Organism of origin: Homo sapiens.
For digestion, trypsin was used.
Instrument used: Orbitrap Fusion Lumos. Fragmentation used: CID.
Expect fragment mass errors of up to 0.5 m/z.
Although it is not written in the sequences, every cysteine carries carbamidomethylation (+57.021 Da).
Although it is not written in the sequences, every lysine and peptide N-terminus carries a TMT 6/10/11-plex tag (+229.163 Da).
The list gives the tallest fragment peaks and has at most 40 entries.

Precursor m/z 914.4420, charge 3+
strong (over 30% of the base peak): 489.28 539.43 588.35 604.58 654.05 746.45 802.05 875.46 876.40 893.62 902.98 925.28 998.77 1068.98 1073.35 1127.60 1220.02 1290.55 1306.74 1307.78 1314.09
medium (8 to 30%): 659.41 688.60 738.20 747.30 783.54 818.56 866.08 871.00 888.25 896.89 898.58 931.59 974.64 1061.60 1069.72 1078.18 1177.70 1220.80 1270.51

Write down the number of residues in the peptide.
It has 24 residues.

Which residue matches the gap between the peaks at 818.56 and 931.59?
The spacing comes out at 113.03. That corresponds to leucine or isoleucine (L/I), residue mass 113.08.

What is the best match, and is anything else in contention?
AGAANGFLM[+15.9949]EVCVDSVESAVNAER
Certainty: 99%

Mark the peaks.
489.28: y4, 588.35: y5, 659.41: y6, 746.45: y7, 875.46: y8, 974.64: y9, 1061.60: y10, 818.56: b7, 931.59: b8, 1306.74: b11, 783.54: b13 2+, 998.77: b17 2+, 1220.02: b22 2+, 747.30: y7 iso1, 876.40: y8 iso1, 1307.78: b11 iso1

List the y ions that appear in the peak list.
y4, y5, y6, y7, y8, y9 and y10.

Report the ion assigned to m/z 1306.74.
At m/z 1306.74 the ion is b11, which denotes the first 11 residues (AGAANGFLMEV), charge 1+.

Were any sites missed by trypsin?
The peptide contains none.